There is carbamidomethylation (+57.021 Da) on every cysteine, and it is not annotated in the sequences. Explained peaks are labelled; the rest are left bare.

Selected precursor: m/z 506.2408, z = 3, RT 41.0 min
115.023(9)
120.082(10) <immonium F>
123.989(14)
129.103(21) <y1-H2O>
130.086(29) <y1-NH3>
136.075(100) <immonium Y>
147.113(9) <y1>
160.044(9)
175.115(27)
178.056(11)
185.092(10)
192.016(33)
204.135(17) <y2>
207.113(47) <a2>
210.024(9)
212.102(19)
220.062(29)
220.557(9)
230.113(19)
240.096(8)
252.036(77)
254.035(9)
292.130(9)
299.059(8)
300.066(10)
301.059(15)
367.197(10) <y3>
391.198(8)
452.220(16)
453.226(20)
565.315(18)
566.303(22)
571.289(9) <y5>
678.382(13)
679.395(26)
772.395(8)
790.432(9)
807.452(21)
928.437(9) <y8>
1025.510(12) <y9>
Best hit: AYQEPNKDGFYGK
Probability: 0.99
Precursor neutral mass: 1515.701 Da

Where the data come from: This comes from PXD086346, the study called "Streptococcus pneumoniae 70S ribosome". The sample was prepared from Streptococcus pneumoniae TIGR4. Experimental condition: strain: TIGR4; material: purified 70S ribosome; extract: in-gel trypsin digest, three gel slices. Proteins were proteolysed with trypsin. What were the spectra measured on? Q Exactive HF.